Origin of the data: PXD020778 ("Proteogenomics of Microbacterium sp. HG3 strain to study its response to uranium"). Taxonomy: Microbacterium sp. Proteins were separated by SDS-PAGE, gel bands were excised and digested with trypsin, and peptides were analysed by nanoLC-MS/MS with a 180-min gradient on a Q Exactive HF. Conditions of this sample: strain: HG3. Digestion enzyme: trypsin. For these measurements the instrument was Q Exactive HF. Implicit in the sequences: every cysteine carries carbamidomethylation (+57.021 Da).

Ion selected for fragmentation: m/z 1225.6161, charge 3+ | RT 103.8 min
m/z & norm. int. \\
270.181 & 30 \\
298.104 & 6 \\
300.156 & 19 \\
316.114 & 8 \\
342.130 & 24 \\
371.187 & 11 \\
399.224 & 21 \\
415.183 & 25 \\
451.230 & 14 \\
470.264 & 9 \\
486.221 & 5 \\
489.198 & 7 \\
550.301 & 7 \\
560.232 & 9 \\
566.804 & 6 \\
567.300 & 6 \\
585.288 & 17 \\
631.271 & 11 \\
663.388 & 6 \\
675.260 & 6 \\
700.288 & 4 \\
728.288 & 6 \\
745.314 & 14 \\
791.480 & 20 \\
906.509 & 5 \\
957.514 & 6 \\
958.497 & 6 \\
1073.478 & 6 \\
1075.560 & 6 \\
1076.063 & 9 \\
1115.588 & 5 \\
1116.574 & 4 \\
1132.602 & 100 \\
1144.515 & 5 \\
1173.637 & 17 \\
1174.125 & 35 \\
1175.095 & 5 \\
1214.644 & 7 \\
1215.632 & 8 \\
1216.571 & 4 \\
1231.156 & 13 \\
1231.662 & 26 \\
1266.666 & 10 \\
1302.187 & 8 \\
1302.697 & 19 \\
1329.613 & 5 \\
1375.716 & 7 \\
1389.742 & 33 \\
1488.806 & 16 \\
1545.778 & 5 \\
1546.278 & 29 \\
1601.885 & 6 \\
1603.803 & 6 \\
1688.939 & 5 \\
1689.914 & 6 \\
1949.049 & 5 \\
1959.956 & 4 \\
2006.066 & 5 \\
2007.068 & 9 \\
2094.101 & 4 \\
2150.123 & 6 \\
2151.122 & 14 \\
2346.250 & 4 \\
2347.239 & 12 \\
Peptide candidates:
1) AVVEADPEDFAANPVGSGPYSLVSAVPEDKLVFER (99%)
Modifications: none
Mass error: +3.1 ppm
Intensity explained: 73%
Cleavages seen: 22 of 34
Source protein: ABC transporter substrate-binding protein (MLI01_02740, A0A4Y4B3E1)
Order not fixed by the main ion series: A1-V3, P7-F10, A12-N13, P14-V15, G16-S17, P19-Y20, P27-E28, F33-R35
Assignments:
270.181 → b3
298.104 → int EAD-18
300.156 → int VEA
316.114 → int EAD
342.130 → int DPE
399.224 → b4
415.183 → int VEAD
451.230 → y3
470.264 → b5
489.198 → int PEDF
550.301 → y4
566.804 → y9^2+
567.300 → y9^2+ M+1
585.288 → b6
631.271 → int PEDFAA
663.388 → y5
791.480 → y6
906.509 → y7
1073.478 → b10
1075.560 → y20^2+
1076.063 → y20^2+ M+1
1115.588 → y9-17
1116.574 → y21-17^2+
1132.602 → y9
1144.515 → b11
1173.637 → y22^2+
1214.644 → y10-17
1231.662 → y10
1302.697 → y11
1329.613 → b13
1389.742 → y12
1488.806 → y13
1545.778 → y29^2+
1601.885 → y14
1603.803 → b32-18^2+
1688.939 → y15
1949.049 → y17
2006.066 → y18
2007.068 → y18 M+1
2150.123 → y20
2151.122 → y20 M+1
2346.250 → y22